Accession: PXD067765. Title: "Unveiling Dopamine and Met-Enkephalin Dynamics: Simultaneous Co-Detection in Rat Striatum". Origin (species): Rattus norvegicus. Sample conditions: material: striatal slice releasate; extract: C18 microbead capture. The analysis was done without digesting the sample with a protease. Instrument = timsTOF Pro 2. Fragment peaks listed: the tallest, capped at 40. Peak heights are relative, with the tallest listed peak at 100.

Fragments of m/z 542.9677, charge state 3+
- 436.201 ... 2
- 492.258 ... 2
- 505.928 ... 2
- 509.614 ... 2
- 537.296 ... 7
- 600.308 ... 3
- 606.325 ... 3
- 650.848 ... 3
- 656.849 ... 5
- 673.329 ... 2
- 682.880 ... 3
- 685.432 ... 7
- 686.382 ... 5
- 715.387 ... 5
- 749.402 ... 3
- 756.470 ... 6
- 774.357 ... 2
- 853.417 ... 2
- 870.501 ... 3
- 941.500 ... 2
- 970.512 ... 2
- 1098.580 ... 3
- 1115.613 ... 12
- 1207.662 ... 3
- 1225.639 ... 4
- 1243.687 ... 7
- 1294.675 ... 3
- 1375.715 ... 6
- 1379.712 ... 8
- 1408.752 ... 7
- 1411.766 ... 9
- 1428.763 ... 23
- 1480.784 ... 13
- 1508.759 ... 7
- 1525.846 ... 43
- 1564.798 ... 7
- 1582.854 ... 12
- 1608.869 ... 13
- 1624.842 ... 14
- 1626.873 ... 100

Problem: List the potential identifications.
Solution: TPGQKGTSNATRIPAK
Posterior probability: 0.99
Lower-ranked matches: none

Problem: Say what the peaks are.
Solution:
- 537.296: precursor-NH3+++
- 600.308: b12++
- 656.849: b13++
- 685.432: y6
- 686.382: y13++
- 756.470: y7
- 853.417: b9-H2O
- 870.501: y8
- 1098.580: y11-NH3
- 1115.613: y11
- 1243.687: y12
- 1294.675: b13-H2O
- 1411.766: y14-NH3
- 1428.763: y14
- 1480.784: b15
- 1525.846: y15
- 1626.873: precursor

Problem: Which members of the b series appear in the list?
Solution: b12, b13 and b15.